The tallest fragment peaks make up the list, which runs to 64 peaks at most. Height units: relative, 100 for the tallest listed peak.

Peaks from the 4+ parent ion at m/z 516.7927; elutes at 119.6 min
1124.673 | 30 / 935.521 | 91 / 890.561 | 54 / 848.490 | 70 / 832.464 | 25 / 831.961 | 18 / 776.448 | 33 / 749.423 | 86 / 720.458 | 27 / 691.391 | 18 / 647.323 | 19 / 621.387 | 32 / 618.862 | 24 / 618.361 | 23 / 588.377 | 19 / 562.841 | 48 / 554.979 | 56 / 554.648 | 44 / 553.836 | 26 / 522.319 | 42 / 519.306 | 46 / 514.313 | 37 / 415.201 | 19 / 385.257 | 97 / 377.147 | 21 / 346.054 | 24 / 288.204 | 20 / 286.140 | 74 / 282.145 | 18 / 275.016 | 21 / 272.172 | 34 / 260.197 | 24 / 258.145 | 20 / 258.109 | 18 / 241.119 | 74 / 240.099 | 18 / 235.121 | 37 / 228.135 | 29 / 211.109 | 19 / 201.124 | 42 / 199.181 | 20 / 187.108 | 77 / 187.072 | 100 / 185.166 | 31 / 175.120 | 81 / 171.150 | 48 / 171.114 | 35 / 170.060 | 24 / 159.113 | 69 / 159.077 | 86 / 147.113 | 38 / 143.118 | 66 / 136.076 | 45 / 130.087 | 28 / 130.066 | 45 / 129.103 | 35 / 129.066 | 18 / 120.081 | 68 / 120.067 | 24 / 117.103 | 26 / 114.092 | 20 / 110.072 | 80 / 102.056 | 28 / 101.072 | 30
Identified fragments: 175.120 (y1 +R), 288.204 (y2 +L), 385.257 (y3 +P), 522.319 (y4 +H), 621.387 (y5 +V), 720.458 (y6 +V), 890.561 (y8 +GL), 514.313 (y9²⁺ +H), 1124.673 (y10 +P), 562.841 (y10²⁺), 691.391 (y12²⁺ +EQ), 776.448 (y14²⁺ +GL), 187.072 (b2 +N(+0.98)A), 286.140 (b3 +V), 618.361 (y11-NH3²⁺), 831.961 (y15-NH3²⁺), 159.077 (a2), 258.145 (a3), 101.072 (immonium Q), 102.056 (immonium E), 110.072 (immonium H), 618.862 (y11-NH3²⁺+i), 832.464 (y15-NH3²⁺+i)
Interpretation: N(+0.98)AVVQGLEQPHGLVVHPLR (0.99)
Modified residues: deamidation on N1
Molecular formula: C92H150N28O26
Cleavages seen: 13 of 18
Species: Homo sapiens
Order taken from the database: N1-A2, V4-Q5, G6-L7, E8-Q9, G12-L13

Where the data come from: Species: Homo sapiens. Recorded for this sample: method: Q Exactive, LC-MS/MS. Protease used: trypsin. Fragmentation | HCD.